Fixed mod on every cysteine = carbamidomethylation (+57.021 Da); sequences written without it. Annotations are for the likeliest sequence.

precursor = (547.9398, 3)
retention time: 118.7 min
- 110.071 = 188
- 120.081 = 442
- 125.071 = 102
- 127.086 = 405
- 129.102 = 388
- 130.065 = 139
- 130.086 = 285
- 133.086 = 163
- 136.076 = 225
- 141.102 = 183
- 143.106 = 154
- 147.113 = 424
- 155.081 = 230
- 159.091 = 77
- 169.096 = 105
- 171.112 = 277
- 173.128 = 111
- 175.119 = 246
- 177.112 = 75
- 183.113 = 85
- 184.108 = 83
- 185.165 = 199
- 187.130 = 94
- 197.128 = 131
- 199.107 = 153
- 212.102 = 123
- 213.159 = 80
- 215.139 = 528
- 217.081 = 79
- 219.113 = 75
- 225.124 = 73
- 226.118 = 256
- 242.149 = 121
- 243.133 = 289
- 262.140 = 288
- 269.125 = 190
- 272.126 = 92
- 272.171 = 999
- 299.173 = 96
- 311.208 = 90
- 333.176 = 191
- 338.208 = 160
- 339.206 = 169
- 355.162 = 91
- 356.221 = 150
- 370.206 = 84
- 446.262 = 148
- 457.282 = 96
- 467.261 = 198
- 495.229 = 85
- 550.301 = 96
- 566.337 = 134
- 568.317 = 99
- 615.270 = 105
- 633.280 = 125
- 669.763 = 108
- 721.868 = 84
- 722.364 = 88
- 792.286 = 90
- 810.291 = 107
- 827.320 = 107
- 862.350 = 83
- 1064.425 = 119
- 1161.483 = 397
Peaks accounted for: 147.113 is y1, 262.140 is y2, 333.176 is y3, 446.262 is y4, 862.350 is y7, 199.107 is b2, 129.102 is y1-18, 130.086 is y1-17, 550.301 is b6-18, 171.112 is a2, 242.149 is a3, 226.118 is internal PAG, 299.173 is internal GLQ, 370.206 is internal AGLQ, 467.261 is internal PAGLQ, 136.076 is immonium Y
Call: TPAGLQVLNDYLADK and an aluminium ion in place of three protons (+23.958 Da), position not fixed by the fragments
Confidence: 90%
Neutral mass: 1640.798 Da

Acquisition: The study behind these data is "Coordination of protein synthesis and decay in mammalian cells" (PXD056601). The sample was prepared from Mus musculus. Digested with trypsin. Fragmentation: HCD; instrument: Orbitrap Exploris 480.